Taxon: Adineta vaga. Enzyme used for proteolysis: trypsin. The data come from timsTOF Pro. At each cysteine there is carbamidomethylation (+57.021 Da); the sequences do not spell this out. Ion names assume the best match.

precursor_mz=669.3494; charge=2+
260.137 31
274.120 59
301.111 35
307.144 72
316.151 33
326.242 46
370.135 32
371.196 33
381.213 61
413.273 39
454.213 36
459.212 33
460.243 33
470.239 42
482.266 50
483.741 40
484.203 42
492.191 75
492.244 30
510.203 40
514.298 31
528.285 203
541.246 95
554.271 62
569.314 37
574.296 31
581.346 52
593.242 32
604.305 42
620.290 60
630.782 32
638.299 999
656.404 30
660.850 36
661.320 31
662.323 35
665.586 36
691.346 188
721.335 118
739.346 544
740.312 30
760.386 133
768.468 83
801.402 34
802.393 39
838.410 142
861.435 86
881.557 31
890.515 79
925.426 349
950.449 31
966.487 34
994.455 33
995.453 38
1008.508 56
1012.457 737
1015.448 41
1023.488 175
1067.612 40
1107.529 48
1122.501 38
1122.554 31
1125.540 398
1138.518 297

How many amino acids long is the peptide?
It contains 11 residues.

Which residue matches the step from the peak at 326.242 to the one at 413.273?
The residue mass of serine (S) is 87.032, which matches the gap of 87.031.

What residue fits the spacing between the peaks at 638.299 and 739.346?
Observed 101.047, residue mass 101.048, matched to threonine (T).

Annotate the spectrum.
y2 +CK (307.14), y3 +F (454.21), y4 +S (541.25), y5 +P (638.30), y6 +T (739.35), y7 +W (925.43), y8 +S (1012.46), y9 +L (1125.54), b3 +LVL (326.24), b4 +S (413.27), y5-H2O (620.29), y6-H2O (721.34), y8-H2O (994.46), y9-H2O (1107.53), y9-H2O++ (554.27), b5-H2O (581.35), int. SW (274.12), int. PSFC (492.19), y8-H2O isotope (995.45)

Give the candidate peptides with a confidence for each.
LVLSWTPSFCK - 99%
Likely also present: SLDGQFYFFSK/2 at m/z 669.82, with b3 (316.15), y3 (381.21), y4 (528.29), y5 (691.35), y6 (838.41), y9 (1138.52)